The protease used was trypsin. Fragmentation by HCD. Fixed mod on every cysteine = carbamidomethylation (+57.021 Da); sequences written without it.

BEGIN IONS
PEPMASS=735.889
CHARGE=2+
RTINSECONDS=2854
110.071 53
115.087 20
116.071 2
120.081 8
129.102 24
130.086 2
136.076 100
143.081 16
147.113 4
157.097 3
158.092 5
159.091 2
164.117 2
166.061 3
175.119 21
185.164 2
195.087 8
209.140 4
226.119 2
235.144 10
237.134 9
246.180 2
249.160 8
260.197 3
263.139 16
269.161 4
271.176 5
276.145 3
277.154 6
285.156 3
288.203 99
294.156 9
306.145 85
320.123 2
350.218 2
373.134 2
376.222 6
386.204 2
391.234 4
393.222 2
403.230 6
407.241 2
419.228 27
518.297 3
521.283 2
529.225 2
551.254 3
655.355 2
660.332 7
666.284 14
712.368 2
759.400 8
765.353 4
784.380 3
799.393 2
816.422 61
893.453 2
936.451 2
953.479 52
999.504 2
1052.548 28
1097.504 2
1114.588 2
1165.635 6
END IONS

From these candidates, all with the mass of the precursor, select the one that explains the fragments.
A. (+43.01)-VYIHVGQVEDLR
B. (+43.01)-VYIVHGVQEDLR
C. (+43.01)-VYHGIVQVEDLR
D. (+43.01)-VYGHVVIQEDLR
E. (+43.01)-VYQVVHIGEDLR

B: (+43.01)-VYIVHGVQEDLR. Tally of matched b and y ions: 12 for A, 14 for B, 8 for C, 7 for D and 6 for E.

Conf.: 0.99
Identified fragments: 175.119 y1, 288.203 y2, 403.230 y3, 660.332 y5, 759.400 y6, 816.422 y7, 953.479 y8, 1052.548 y9, 1165.635 y10, 143.081 b1, 306.145 b2, 419.228 b3, 518.297 b4, 655.355 b5, 158.092 y1-NH3, 271.176 y2-NH3, 386.204 y3-NH3, 799.393 y7-NH3, 936.451 y8-NH3, 115.087 a1, 391.234 a3, 129.102 internal GV-CO, 157.097 internal GV, 195.087 internal HG, 209.140 internal VH-CO, 237.134 internal VH, 249.160 internal YI-CO, 277.154 internal YI, 285.156 internal GVQ, 294.156 internal VHG, 350.218 internal IVH, 373.134 internal QED, 376.222 internal YIV, 393.222 internal VHGV, 407.241 internal IVHG, 110.071 imm H, 136.076 imm Y